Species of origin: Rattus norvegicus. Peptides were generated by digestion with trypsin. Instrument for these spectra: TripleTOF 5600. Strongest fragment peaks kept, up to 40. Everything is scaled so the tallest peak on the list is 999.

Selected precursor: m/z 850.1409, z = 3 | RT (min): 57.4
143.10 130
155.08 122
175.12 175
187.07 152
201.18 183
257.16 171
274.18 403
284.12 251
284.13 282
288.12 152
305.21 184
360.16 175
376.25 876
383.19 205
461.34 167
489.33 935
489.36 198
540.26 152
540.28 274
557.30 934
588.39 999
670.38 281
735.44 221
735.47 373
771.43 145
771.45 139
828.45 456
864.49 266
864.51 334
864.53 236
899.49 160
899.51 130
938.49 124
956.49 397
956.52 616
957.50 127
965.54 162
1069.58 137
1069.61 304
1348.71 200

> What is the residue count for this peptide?
23 residues long.

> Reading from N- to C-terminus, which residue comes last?
Arginine, i.e. R.

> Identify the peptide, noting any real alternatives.
(itraq8)-AIVFETGEAGSILGAGTLPGEVR
Chance of being right: 99%

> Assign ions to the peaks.
- internal PG, 155.08
- y1, 175.12
- y2-17, 257.16
- y2, 274.18
- internal ETG, 288.12
- whole tag, 305.21
- b1, 376.25
- a2, 461.34
- b2, 489.33
- y5-17, 540.28
- y5, 557.30
- b3, 588.39
- y6, 670.38
- b4, 735.47
- y7, 771.43
- y8, 828.45
- b5, 864.51
- y9, 899.49
- y10-18, 938.49
- y10, 956.52
- b6, 965.54
- y11, 1069.61
- b11-18, 1348.71

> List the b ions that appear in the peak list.
b1, b2, b3, b4, b5 and b6.

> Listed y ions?
y1, y2, y5, y6, y7, y8, y9, y10 and y11.